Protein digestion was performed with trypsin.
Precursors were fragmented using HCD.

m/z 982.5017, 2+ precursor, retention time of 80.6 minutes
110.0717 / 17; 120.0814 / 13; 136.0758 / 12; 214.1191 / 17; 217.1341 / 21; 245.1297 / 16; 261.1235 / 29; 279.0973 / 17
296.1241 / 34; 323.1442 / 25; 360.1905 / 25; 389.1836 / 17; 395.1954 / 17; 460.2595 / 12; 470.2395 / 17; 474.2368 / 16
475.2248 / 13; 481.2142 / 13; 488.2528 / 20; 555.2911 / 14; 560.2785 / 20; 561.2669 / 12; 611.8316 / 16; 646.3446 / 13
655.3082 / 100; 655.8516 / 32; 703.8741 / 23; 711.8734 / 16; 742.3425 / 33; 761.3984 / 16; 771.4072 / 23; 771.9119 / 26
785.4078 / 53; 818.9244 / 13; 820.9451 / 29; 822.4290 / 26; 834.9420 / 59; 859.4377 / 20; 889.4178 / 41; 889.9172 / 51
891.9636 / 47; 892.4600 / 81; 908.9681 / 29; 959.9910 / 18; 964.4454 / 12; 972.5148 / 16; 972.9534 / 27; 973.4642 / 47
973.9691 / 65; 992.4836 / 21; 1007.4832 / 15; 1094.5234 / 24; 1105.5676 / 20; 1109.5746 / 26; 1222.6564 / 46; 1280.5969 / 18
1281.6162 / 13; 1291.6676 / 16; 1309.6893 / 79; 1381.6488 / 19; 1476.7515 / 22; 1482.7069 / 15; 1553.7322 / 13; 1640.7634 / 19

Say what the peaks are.
y2 +NY 296.1241
y3 +V 395.1954
y5 +PY 655.3082
y6 +S 742.3425
y8 +HL 992.4836
y9 +L 1105.5676
y13 1476.7515
y17(2+) 908.9681
b2 +FP 245.1297
b4 +GS 389.1836
b5 +V 488.2528
b9 859.4377
b10 +L 972.5148
b11 +H 1109.5746
b11(2+) 555.2911
b12 +L 1222.6564
b12(2+) 611.8316
b13 +S 1309.6893
b14(2+) +P 703.8741
b15(2+) +Y 785.4078
b16(2+) +V 834.9420
b17(2+) +N 891.9636
y2-NH3 279.0973
b5-H2O 470.2395
b13-H2O(2+) 646.3446
a2 217.1341
a5 460.2595
internal-VN 214.1191
internal-PY 261.1235
internal-PYV 360.1905
internal-PYVN 474.2368
H immonium 110.0717
F immonium 120.0814
Y immonium 136.0758
b17(2+) isotope 892.4600

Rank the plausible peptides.
FPGSVNSAVLHLSPYVNY [0.99]

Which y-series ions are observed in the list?
y2, y3, y5, y6, y8, y9, y13 and y17.

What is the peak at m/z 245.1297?
m/z 245.1297 is labelled b2, which refers to the first 2 residues (FP), charge 1+.